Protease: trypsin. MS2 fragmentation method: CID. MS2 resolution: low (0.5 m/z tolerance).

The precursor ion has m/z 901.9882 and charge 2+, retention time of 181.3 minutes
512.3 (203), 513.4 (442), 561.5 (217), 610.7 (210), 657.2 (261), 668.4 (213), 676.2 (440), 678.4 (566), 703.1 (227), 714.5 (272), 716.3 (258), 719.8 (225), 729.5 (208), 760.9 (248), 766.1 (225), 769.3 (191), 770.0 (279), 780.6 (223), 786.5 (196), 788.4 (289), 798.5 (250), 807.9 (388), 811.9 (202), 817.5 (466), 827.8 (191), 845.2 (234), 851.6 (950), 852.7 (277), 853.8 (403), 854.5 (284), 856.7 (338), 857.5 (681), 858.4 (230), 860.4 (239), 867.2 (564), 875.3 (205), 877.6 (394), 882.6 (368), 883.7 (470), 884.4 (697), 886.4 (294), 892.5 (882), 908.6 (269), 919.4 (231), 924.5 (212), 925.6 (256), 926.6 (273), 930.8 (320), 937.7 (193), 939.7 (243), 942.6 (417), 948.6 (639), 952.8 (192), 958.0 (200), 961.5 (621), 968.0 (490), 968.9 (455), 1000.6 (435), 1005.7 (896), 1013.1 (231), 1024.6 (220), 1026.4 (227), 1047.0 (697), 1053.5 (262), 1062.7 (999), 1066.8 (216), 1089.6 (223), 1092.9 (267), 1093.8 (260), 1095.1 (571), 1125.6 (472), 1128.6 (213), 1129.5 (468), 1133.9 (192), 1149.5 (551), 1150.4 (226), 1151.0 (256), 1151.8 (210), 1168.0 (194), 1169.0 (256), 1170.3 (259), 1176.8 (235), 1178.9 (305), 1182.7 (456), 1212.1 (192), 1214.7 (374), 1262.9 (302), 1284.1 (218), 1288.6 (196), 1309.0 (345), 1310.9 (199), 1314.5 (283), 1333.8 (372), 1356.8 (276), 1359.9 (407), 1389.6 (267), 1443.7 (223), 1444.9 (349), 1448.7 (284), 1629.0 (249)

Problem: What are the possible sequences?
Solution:
* IGVAEALSGGAAQYGVAIR	99%

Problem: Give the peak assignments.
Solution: a6+ 513.4, y6+ 678.4, y7-H2O+ 788.4, b9+ 798.5, y8+ 877.6, b11-H2O+ 908.6, b11+ 926.6, y9+ 948.6, y10+ 1005.7, y11+ 1062.7, b13+ 1125.6, y12+ 1149.5, y12+ isotope 1150.4, y13+ 1262.9, b14+ 1288.6, y14+ 1333.8, b16+ 1444.9, b18+ 1629.0